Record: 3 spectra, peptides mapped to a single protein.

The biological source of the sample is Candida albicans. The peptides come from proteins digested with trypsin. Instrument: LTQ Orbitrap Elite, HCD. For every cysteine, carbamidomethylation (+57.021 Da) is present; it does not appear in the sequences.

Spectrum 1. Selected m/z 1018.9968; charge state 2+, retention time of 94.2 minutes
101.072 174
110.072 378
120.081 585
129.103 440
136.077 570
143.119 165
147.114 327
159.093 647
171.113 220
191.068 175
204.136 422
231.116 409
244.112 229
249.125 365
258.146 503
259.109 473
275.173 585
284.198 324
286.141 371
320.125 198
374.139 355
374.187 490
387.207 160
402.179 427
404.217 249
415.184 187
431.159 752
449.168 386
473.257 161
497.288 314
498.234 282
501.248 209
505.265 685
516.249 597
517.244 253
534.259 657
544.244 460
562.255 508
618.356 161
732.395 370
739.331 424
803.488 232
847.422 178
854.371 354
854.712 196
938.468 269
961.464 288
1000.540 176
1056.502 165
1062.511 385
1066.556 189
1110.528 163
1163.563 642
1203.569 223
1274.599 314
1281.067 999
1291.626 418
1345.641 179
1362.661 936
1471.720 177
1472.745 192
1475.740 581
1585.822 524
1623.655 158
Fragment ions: [(147.114, "y_1"), (204.136, "y_2"), (275.173, "y_3"), (404.217, "y_4"), (505.265, "y_5"), (618.356, "y_6"), (732.395, "y_7"), (847.422, "y_8"), (961.464, "y_9"), (1062.511, "y_10"), (1163.563, "y_11"), (1291.626, "y_12"), (1362.661, "y_13"), (1475.740, "y_14"), (449.168, "b_4"), (562.255, "b_5"), (129.103, "y_1-H2O"), (258.146, "y_3-NH3"), (1274.599, "y_12-NH3"), (1345.641, "y_13-NH3"), (259.109, "b_2-H2O"), (374.139, "b_3-H2O"), (431.159, "b_4-H2O"), (544.244, "b_5-H2O"), (249.125, "a_2"), (534.259, "a_5"), (143.119, "int(GI-CO)"), (171.113, "int(GI)"), (284.198, "int(GII)"), (286.141, "int(N(+0.98)GI)"), (320.125, "int(FN(+0.98)G)"), (101.072, "Q immonium"), (120.081, "F immonium")]
Leading candidate: EFN(+0.98)GIIAQTTNDNITEAGK (near certain)

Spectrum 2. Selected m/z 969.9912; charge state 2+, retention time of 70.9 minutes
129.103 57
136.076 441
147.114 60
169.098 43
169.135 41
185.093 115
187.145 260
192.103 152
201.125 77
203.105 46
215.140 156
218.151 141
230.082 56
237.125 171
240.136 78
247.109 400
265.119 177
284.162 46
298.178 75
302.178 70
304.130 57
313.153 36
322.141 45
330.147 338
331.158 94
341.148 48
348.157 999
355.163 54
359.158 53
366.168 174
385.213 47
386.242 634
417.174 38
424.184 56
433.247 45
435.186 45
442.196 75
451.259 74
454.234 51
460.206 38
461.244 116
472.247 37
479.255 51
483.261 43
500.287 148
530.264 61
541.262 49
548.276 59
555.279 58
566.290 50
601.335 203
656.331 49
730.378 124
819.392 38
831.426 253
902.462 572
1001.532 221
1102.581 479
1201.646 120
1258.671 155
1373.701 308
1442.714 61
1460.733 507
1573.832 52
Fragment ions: [(147.114, "y_1"), (218.151, "y_2"), (386.242, "y_4"), (500.287, "y_5"), (601.335, "y_6"), (730.378, "y_7"), (831.426, "y_8"), (902.462, "y_9"), (1001.532, "y_10"), (1102.581, "y_11"), (1201.646, "y_12"), (1258.671, "y_13"), (1373.701, "y_14"), (1460.733, "y_15"), (265.119, "b_2"), (366.168, "b_3"), (479.255, "b_4"), (566.290, "b_5"), (129.103, "y_1-H2O"), (201.125, "y_2-NH3"), (483.261, "y_5-NH3"), (1442.714, "y_15-H2O"), (247.109, "b_2-H2O"), (348.157, "b_3-H2O"), (461.244, "b_4-H2O"), (548.276, "b_5-H2O"), (819.392, "b_8-H2O"), (237.125, "a_2"), (451.259, "a_4"), (169.098, "int(PA)"), (185.093, "int(TT-H2O)"), (187.145, "int(TL-CO)"), (203.105, "int(TT)"), (215.140, "int(TL)"), (240.136, "int(PAA)"), (313.153, "int(TNP)"), (359.158, "int(SN(+0.98)GV)"), (442.196, "int(ETNP)"), (136.076, "Y immonium")]
Leading candidate: YTTLSN(+0.98)GVTVATETNPAAK (near certain)

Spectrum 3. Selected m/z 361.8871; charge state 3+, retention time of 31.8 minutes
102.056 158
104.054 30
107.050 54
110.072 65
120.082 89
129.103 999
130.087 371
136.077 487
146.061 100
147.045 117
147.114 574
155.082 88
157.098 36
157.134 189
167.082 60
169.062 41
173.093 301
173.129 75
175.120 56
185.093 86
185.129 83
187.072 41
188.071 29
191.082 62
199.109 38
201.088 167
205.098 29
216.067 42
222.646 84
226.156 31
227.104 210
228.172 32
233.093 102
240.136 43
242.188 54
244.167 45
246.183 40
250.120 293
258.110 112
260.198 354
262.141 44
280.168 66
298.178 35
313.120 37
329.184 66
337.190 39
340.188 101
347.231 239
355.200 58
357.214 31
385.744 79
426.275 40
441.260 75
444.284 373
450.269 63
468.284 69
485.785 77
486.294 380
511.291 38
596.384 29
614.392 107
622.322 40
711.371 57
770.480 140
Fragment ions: [(147.114, "y_1"), (260.198, "y_2"), (486.294, "y_4"), (614.392, "y_5"), (770.480, "y_7"), (385.744, "y_7++"), (450.269, "y_8++"), (485.785, "y_9++"), (185.129, "b_2"), (129.103, "y_1-H2O"), (130.087, "y_1-NH3"), (242.188, "y_2-H2O"), (468.284, "y_4-H2O"), (596.384, "y_5-H2O"), (441.260, "y_8-H2O++"), (157.134, "a_2"), (258.110, "int(AEG)"), (337.190, "int(KPE-H2O)"), (340.188, "int(PEI)"), (355.200, "int(KPE)"), (102.056, "E immonium")]
Leading candidate: IAEGVKPEIK (near certain)

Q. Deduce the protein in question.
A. Cytochrome b-c1 complex reductase subunit, mitochondrial (COR1, A0A1D8PP59).

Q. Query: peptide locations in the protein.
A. YTTLSNGVTVATETNPAAK (23-41), EFNGIIAQTTNDNITEAGK (88-106), IAEGVKPEIK (215-224).

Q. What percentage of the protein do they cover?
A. 48 of its 439 residues (11%).